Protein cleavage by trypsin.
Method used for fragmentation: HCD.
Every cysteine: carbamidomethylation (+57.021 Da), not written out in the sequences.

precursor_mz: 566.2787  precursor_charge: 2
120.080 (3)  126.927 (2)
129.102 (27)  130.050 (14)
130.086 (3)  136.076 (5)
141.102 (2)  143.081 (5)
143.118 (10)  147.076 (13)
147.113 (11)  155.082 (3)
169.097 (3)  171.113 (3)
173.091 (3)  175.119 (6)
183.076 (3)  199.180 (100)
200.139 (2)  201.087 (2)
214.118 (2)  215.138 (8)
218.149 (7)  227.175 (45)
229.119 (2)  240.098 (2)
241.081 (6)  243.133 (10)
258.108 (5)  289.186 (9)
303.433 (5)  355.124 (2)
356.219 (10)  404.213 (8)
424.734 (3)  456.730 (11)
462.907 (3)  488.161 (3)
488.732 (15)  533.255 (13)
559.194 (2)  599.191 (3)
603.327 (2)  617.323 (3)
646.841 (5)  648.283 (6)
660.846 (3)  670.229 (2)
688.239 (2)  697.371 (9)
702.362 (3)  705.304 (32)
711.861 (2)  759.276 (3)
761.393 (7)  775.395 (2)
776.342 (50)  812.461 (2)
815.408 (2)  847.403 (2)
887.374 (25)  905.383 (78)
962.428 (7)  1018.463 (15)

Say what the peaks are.
129.102 -> y1-H2O | 130.086 -> y1-NH3 | 143.081 -> int(AA) | 147.113 -> y1 | 173.091 -> int(EA-CO) | 183.076 -> int(EA-H2O) | 199.180 -> a2 | 200.139 -> y2-H2O | 201.087 -> int(EA) | 215.138 -> int(LE-CO) | 218.149 -> y2 | 227.175 -> b2 | 240.098 -> int(EAG-H2O) | 243.133 -> int(LE) | 258.108 -> int(EAG) | 289.186 -> y3 | 356.219 -> b3 | 404.213 -> y4 | 533.255 -> y5 | 648.283 -> y6 | 705.304 -> y7 | 776.342 -> y8 | 887.374 -> y9-H2O | 905.383 -> y9 | 1018.463 -> y10

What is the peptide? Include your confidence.
1) LLEAGDEDAAK - secure

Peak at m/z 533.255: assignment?
The peak at m/z 533.255 is the ion y5, which here means the last 5 residues (EDAAK), charge 1+.

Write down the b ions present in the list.
b2 and b3.

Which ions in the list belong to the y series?
y1, y2, y3, y4, y5, y6, y7, y8, y9 and y10.